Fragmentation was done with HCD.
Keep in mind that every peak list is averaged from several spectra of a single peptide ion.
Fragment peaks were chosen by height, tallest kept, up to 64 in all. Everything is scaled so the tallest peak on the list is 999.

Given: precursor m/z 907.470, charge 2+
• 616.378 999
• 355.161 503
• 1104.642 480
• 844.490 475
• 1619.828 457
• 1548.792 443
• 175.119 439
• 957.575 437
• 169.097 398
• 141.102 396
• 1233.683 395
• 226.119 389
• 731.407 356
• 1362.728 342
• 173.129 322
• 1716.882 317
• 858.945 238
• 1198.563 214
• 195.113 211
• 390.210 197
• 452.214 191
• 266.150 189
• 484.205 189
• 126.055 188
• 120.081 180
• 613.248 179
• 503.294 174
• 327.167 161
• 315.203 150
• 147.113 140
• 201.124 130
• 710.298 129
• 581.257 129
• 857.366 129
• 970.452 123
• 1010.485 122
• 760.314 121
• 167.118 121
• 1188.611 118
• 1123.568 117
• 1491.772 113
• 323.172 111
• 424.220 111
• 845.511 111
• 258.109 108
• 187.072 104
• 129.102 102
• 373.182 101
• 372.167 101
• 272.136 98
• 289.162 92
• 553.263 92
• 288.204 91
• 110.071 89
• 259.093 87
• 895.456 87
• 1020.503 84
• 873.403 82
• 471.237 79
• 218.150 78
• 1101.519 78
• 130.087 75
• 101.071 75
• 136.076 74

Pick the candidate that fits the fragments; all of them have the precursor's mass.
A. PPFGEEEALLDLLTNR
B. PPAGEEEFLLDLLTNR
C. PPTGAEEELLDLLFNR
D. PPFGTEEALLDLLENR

Candidate B. Matched b and y ions by option: 15 for A, 25 for B, 9 for C and 6 for D.

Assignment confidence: firm, 99%
Labelled peaks: immonium F at 120.081, internal PA-CO at 141.102, a2 at 167.118, internal PA at 169.097, y1 at 175.119, internal GE at 187.072, b2 at 195.113, internal PAG at 226.119, internal AGE at 258.109, internal EE at 259.093, b3 at 266.150, y2-NH3 at 272.136, y2 at 289.162, b4 at 323.172, internal PAGE at 355.161, y3-NH3 at 373.182, y3 at 390.210, a5 at 424.220, b5 at 452.214, internal PAGEE at 484.205, y4 at 503.294, a6 at 553.263, b6 at 581.257, internal PAGEEE at 613.248, y5 at 616.378, b7 at 710.298, y6 at 731.407, y7 at 844.490, b8 at 857.366, y15^2 at 858.945, y8 at 957.575, b9 at 970.452, y9 at 1104.642, b11 at 1198.563, y10 at 1233.683, y11 at 1362.728, y12 at 1491.772, y13 at 1548.792, y14 at 1619.828, y15 at 1716.882